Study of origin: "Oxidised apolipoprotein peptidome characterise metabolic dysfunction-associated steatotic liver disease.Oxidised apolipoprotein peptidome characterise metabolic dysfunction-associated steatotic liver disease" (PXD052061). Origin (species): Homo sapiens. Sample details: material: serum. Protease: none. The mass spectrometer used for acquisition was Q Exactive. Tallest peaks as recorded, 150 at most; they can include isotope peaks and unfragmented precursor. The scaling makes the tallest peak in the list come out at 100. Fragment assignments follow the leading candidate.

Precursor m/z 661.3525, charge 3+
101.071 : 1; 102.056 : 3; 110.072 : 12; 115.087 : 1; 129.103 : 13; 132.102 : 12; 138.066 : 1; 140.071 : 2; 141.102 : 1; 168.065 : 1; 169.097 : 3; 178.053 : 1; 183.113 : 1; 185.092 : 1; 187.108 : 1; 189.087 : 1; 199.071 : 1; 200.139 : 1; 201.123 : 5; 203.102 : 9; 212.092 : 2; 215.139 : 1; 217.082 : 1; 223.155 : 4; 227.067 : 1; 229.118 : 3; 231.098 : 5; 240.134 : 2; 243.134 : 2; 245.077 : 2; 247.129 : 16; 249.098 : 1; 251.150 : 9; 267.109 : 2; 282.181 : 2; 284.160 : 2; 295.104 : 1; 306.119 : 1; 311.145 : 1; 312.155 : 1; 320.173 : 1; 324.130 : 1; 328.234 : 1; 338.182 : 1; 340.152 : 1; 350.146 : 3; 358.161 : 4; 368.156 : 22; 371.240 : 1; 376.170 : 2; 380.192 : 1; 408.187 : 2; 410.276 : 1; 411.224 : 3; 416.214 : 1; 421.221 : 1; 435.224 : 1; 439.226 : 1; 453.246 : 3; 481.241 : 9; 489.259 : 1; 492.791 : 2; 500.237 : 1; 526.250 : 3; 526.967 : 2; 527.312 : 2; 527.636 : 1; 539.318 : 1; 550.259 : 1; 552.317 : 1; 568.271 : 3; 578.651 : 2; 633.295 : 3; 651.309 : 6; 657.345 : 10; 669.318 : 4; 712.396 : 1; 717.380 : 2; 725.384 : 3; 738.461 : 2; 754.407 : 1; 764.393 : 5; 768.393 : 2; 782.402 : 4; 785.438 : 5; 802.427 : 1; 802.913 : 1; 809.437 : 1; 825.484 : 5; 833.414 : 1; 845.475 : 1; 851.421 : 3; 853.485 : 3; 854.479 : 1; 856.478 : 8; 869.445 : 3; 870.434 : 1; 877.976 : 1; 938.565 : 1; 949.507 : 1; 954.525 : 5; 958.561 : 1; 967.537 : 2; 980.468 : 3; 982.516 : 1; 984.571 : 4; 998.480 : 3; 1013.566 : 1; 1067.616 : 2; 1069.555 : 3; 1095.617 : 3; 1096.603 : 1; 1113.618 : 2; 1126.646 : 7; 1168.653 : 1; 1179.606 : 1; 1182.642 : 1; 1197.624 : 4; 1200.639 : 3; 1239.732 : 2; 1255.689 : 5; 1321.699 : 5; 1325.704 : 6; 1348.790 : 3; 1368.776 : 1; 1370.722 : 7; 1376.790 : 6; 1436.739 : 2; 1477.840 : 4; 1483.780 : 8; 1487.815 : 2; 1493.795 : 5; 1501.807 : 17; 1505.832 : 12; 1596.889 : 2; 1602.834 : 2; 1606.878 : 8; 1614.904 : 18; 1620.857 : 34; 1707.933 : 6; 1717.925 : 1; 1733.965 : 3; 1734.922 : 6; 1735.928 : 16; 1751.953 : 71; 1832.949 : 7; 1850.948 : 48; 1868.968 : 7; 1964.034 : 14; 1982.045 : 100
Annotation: 102.056 -> immonium E; 110.072 -> immonium H; 132.102 -> y1; 141.102 -> int. PA-CO; 169.097 -> int. PA; 183.113 -> int. LS-H2O; 189.087 -> int. ST; 199.071 -> int. SE-H2O; 200.139 -> int. KA; 201.123 -> int. LS; 203.102 -> a2; 215.139 -> int. TL; 217.082 -> int. SE; 223.155 -> int. HL-CO; 227.067 -> int. ED-H2O; 229.118 -> y2-H2O; 231.098 -> b2; 243.134 -> int. LE; 245.077 -> int. ED; 247.129 -> y2; 249.098 -> int. EH-H2O; 251.150 -> int. HL; 267.109 -> int. EH; 282.181 -> int. PAL; 320.173 -> int. HLS-H2O; 328.234 -> int. KAK; 338.182 -> int. HLS; 350.146 -> b3-H2O; 358.161 -> y3-H2O; 368.156 -> b3; 376.170 -> y3; 380.192 -> int. EHL; 410.276 -> int. KPAL; 411.224 -> int. PALE; 416.214 -> int. SEKA; 435.224 -> b8²⁺; 439.226 -> int. HLST; 453.246 -> a4; 481.241 -> b4; 489.259 -> y4; 492.791 -> y9²⁺; 526.250 -> int. PALED; 550.259 -> b5-H2O; 568.271 -> b5; 651.309 -> b6-H2O; 657.345 -> y6; 669.318 -> b6; 754.407 -> a7; 764.393 -> b7-H2O; 782.402 -> b7; 785.438 -> y7; 851.421 -> b8-H2O; 856.478 -> y8; 869.445 -> b8; 967.537 -> y9-NH3; 980.468 -> b9-H2O; 984.571 -> y9; 998.480 -> b9; 1095.617 -> y10-H2O; 1113.618 -> y10; 1179.606 -> b11-H2O; 1182.642 -> y11-H2O; 1197.624 -> b11; 1200.639 -> y11; 1325.704 -> b12; 1493.795 -> b14; 1501.807 -> y14; 1596.889 -> y15-H2O; 1606.878 -> b15; 1614.904 -> y15; 1707.933 -> a16; 1717.925 -> b16-H2O; 1734.922 -> y16-NH3; 1735.928 -> b16; 1751.953 -> y16; 1832.949 -> b17-H2O; 1850.948 -> b17; 1982.045 -> parent
Candidate: TEHLSTLSEKAKPALEDL, probability 99%
Monoisotopic mass: 1981.0368 Da | Error: -0.6 ppm | Intensity explained: 72% | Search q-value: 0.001 | From protein: Apolipoprotein A-I (APOA1, P02647) | Protein positions: 221-238 | Residues the ladder does not order: T1-E2, P13-A14